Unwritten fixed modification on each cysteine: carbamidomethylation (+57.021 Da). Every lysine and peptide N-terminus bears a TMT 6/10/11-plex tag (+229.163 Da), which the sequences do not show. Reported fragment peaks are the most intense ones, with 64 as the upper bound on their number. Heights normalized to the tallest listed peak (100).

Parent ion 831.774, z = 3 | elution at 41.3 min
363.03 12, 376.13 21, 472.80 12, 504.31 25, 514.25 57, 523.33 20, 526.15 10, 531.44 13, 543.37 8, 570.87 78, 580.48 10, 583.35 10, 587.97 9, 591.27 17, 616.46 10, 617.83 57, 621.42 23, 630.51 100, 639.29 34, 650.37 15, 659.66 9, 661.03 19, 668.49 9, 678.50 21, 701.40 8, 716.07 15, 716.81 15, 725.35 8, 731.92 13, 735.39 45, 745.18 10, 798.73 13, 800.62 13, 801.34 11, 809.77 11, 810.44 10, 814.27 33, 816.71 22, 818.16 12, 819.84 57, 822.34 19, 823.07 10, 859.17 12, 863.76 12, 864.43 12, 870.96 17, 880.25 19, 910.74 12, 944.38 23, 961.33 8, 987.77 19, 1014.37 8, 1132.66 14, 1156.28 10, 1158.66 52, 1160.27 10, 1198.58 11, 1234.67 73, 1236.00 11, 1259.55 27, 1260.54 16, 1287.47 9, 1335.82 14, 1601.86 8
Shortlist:
  EGTVEAQTLTPSDLSGSSQK, secure, 99%
Calculated monoisotopic mass: 2492.3012 Da
Bonds covered: 12 of 19
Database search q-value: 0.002
Protein: Protein FAM193B (Fam193b, Q3U2K0)
Residues: 579-598
Taxon: Mus musculus
Ion assignments: 376.13 = y1, 504.31 = y2, 591.27 = y3, 616.46 = b4, 617.83 = y10++, 621.42 = b10-H2O++, 630.51 = b10++, 668.49 = y11++, 678.50 = y4, 725.35 = y12++, 735.39 = y5, 745.18 = b5, 822.34 = y6, 870.96 = b15-H2O++, 880.25 = b15++, 944.38 = b7, 1158.66 = b9, 1234.67 = y10, 1259.55 = b10, 1260.54 = b10 iso1, 1335.82 = y11

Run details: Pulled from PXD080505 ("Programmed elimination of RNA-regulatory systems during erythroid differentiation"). Species in the dataset: Homo sapiens and Mus musculus. Sorted reticulocytes lysed in urea, reduced/alkylated, chloroform-methanol precipitated, Trypsin/LysC digested, TMT labeled, pooled, basic pH reversed-phase fractionated (12 fractions), nanoLC on Accucore C18, Orbitrap Lumos/Ascend with FAIMS in SPS-MS3 mode. Sample conditions: material: sorted blood reticulocytes; method: TMT multiplexed, SPS-MS3 with FAIMS; fraction: BPRP fraction 09. The proteins had been digested by trypsin. Fragmentation method: CID. Fragment masses are of low resolution, good to about 0.5 m/z.